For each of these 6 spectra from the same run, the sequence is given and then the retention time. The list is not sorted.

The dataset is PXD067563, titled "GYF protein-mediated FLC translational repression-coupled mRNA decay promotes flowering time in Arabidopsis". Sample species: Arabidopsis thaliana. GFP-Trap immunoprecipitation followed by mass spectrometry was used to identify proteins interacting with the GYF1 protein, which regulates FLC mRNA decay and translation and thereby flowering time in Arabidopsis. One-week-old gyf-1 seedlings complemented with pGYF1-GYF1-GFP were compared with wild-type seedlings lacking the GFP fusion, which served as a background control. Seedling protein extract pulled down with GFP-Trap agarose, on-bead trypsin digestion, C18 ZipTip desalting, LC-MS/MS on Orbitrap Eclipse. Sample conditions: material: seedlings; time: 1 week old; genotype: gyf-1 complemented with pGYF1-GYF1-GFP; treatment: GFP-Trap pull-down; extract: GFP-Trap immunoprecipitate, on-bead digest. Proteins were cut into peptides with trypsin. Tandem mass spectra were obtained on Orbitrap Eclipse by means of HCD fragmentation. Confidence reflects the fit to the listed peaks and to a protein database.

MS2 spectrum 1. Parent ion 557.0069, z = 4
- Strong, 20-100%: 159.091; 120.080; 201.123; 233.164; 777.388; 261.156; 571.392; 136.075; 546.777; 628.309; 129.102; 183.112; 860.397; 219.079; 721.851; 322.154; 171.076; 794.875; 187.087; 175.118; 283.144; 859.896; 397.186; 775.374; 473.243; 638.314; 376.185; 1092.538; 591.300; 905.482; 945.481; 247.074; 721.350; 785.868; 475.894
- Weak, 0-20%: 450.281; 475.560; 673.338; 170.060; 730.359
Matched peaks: y1 at 175.118, y3 at 450.281, y6 at 777.388, y7 at 905.482, y9²⁺ at 591.300, y13²⁺ at 859.896, b2 at 261.156, b3 at 376.185, y12-NH3²⁺ at 785.868, a2 at 233.164, immonium F at 120.080, immonium Y at 136.075, y13²⁺ 13C at 860.397
Best match: FIDMMENYFEKPDDFKR
Assignment confidence: 99%
tR = 60.7 min

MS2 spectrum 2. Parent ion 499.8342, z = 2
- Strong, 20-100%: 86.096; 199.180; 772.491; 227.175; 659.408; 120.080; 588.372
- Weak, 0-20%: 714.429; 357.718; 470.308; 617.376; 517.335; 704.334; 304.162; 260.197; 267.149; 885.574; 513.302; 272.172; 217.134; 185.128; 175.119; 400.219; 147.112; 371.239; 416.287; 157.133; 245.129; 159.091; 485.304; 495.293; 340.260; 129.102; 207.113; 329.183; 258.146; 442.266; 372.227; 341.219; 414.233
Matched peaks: y1 at 147.112, y2 at 260.197, y4 at 416.287, y5 at 517.335, y6 at 588.372, y7 at 659.408, y8 at 772.491, y9 at 885.574, b2 at 227.175, b3 at 340.260, y1-H2O at 129.102, a2 at 199.180, internal-LA-CO at 157.133, internal-LA at 185.128, internal-TGV at 258.146, internal-ATGV at 329.183, immonium L/I at 86.096
Best match: LLLAATGVLK
Assignment confidence: 99%
tR = 54.2 min

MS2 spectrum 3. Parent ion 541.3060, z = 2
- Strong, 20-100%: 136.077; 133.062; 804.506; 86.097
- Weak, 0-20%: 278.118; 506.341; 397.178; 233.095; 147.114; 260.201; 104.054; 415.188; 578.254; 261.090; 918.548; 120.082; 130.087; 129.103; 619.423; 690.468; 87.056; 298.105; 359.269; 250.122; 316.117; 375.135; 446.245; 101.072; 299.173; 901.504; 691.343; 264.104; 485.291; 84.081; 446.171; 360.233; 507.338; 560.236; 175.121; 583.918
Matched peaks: y1 at 147.114, y2 at 260.201, y3 at 359.269, y4 at 506.341, y5 at 619.423, y6 at 690.468, y7 at 804.506, y8 at 918.548, b2 at 278.118, y1-H2O at 129.103, y1-NH3 at 130.087, b2-NH3 at 261.090, b3-NH3 at 375.135, b4-NH3 at 446.171, a2 at 250.122, internal-NAI at 299.173, internal-IFV at 360.233, internal-NAIF at 446.245, immonium K-NH3 at 84.081, immonium L/I at 86.097, immonium N at 87.056, immonium F at 120.082, immonium Y at 136.077
Best match: YNNAIFVIK
Assignment confidence: 99%
tR = 49.3 min

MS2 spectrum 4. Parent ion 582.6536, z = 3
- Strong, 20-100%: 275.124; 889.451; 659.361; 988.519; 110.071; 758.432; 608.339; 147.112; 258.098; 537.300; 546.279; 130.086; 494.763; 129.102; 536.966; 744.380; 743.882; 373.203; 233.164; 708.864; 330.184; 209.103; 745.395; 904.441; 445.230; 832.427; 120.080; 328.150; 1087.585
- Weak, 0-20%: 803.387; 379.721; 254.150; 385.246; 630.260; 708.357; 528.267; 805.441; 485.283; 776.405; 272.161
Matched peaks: y1 at 147.112, y6 at 608.339, y7 at 745.395, y7²⁺ at 373.203, y8 at 832.427, y9 at 889.451, y9²⁺ at 445.230, y10 at 988.519, y10²⁺ at 494.763, y11 at 1087.585, y16³⁺ at 536.966, b2 at 275.124, b5 at 546.279, b6 at 659.361, b6²⁺ at 330.184, b7 at 758.432, b7²⁺ at 379.721, b14²⁺ at 708.357, b15²⁺ at 743.882, y1-H2O at 129.102, y1-NH3 at 130.086, b3-H2O at 328.150, b5-H2O at 528.267, internal-HA at 209.103, internal-ASI-H2O at 254.150, internal-ASI at 272.161, internal-ASIL at 385.246, immonium H at 110.071, y16³⁺ 13C at 537.300, b14²⁺ 13C at 708.864, b15²⁺ 13C at 744.380
Best match: HHASILVVGSHGYGAIK
Assignment confidence: 99%
tR = 30.7 min

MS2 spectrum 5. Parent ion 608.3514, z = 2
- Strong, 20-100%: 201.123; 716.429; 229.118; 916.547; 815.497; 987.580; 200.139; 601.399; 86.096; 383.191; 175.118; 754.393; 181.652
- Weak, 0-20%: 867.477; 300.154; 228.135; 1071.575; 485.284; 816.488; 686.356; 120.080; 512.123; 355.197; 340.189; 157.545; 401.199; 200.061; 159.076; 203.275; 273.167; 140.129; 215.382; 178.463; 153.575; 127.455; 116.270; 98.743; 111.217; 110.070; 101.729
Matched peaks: y1 at 175.118, y5 at 601.399, y6 at 716.429, y7 at 815.497, y8 at 916.547, y9 at 987.580, b2 at 229.118, b3 at 300.154, b4 at 401.199, y9-H2O²⁺ at 485.284, b4-H2O at 383.191, a2 at 201.123, immonium L/I at 86.096
Best match: DLATVDSILLR
Assignment confidence: 99%
tR = 68.5 min

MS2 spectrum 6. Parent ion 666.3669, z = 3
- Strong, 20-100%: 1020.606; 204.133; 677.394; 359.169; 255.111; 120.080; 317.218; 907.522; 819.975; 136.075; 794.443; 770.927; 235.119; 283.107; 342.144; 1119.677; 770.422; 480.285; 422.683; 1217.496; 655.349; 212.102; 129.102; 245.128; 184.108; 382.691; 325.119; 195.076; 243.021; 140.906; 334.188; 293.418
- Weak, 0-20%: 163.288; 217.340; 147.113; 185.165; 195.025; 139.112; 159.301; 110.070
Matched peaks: y1 at 147.113, y2 at 204.133, y3 at 317.218, y4 at 480.285, y7 at 794.443, y8 at 907.522, y9 at 1020.606, y10 at 1119.677, y12²⁺ at 677.394, y14²⁺ at 770.422, y15²⁺ at 819.975, b2 at 212.102, b3 at 359.169, y1-H2O at 129.102, b2-NH3 at 195.076, b3-NH3 at 342.144, a2 at 184.108, internal-PH at 235.119, internal-PF at 245.128, internal-PHV at 334.188, immonium H at 110.070, immonium F at 120.080, immonium Y at 136.075, y14²⁺ 13C at 770.927
Best match: NPFVGEPHVLLSQVYLGK
Assignment confidence: 99%
tR = 64.7 min